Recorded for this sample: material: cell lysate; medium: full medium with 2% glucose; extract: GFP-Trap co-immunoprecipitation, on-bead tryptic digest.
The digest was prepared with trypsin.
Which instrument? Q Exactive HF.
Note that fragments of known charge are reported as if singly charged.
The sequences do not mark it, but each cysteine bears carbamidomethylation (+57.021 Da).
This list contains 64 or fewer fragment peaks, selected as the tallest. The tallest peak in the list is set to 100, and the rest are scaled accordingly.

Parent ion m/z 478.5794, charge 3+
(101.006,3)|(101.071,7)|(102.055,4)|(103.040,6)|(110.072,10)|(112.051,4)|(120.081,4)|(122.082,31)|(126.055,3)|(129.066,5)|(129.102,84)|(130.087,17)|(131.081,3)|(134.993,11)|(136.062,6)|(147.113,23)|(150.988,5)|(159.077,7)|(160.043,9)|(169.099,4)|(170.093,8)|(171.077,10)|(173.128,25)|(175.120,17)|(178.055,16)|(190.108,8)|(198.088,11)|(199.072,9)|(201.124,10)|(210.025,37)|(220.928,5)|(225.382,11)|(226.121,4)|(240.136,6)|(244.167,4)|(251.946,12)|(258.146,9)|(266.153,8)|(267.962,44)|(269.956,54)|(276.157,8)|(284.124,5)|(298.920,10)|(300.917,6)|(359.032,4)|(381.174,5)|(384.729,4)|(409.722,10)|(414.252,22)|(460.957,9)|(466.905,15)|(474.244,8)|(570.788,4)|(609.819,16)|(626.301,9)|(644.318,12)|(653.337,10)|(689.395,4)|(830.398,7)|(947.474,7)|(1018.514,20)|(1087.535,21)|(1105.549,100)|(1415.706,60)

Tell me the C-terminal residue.
K, lysine.

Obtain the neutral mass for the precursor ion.
In daltons, 1432.716, from (m/z − 1.00728) × 3.

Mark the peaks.
147.113: y1 +K, 276.157: y2 +E, 689.395: y5 +REK, 409.722: y6++ +E, 947.474: y7 +E, 474.244: y7++, 1018.514: y8 +A, 1105.549: y9 +S, 609.819: y10++ +L, 653.337: y11++ +S, 644.318: b11++, 129.102: y1-H2O, 130.087: y1-NH3, 258.146: y2-H2O, 1087.535: y9-H2O, 198.088: b2-H2O, 199.072: b2-NH3, 570.788: b10-H2O++, 101.071: a1, 102.055: immonium E

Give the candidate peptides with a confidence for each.
QSLSAEEREKEK (confidence 99%)